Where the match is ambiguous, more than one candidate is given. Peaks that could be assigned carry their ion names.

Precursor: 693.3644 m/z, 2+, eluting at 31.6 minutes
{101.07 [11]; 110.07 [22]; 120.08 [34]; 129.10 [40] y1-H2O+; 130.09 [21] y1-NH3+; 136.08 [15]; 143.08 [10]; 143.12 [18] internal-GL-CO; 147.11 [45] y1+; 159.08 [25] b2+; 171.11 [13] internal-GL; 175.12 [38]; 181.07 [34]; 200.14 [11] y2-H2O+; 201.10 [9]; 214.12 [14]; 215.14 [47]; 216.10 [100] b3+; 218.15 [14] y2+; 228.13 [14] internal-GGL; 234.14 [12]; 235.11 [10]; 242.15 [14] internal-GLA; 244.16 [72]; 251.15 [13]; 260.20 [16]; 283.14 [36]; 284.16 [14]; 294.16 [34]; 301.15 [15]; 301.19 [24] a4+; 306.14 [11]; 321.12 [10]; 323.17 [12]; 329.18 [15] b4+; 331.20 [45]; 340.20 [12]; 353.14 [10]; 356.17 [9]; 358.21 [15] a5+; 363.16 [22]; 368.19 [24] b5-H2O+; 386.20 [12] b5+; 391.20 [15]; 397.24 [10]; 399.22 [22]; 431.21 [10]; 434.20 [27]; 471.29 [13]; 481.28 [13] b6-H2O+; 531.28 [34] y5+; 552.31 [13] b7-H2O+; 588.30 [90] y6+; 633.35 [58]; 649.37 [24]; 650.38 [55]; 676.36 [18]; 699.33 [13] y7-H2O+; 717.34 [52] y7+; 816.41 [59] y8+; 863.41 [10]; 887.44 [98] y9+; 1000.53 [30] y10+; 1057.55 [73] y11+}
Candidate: TGGLGLAVEGPSEAK (confident)
PTMs: none
Calculated mass: 1384.7198 Da
Precursor error: -4.0 ppm
Explained intensity: 51%
Neutral mass: 1384.714 Da
Order not fixed by the main ion series: T1-G2, P11-E13

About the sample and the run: The specimen is from Homo sapiens. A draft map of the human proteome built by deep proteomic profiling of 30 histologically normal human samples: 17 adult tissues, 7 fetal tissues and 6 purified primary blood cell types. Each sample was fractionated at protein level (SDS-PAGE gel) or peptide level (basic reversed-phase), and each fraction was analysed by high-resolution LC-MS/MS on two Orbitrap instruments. Sample details: clinical group: histologically normal; time: adult; material: liver; extract: basic reversed-phase peptide fractionation; method: basic reversed-phase fractionation, LTQ Orbitrap Velos; fraction: 15. Fragmentation was carried out by HCD.